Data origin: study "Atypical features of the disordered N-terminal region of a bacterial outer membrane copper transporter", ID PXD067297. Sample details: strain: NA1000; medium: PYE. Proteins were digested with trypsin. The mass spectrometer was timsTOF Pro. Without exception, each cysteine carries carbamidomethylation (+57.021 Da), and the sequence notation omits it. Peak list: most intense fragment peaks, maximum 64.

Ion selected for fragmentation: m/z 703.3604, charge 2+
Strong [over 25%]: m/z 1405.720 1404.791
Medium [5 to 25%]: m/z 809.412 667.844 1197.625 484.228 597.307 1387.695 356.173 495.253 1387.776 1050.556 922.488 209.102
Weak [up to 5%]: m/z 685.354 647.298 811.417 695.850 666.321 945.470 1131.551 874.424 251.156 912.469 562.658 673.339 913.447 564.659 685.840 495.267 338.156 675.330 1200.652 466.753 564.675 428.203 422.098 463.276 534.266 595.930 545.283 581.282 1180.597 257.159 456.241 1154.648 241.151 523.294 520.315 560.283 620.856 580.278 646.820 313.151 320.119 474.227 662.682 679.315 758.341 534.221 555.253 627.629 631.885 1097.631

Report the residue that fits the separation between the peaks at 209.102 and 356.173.
The two peaks differ by 147.071; this matches phenylalanine (F), residue mass 147.068.

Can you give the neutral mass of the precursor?
The expression (m/z − 1.00728) × 2 evaluates to 1404.706 Da.

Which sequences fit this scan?
AHFQISNLGYQK
Reliability: confident

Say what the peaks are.
209.102 is b2 | 257.159 is y2-H2O | 338.156 is b3-H2O | 356.173 is b3 | 456.241 is b8²⁺ | 484.228 is b4 | 495.253 is y4 | 580.278 is b5-NH3 | 597.307 is b5 | 667.844 is y11²⁺ | 809.412 is y7 | 922.488 is y8 | 1050.556 is y9 | 1131.551 is b10 | 1180.597 is y10-NH3 | 1197.625 is y10 | 1405.720 is p

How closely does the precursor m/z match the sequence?
Calculated m/z 703.3648 implies an error of -6.2 ppm.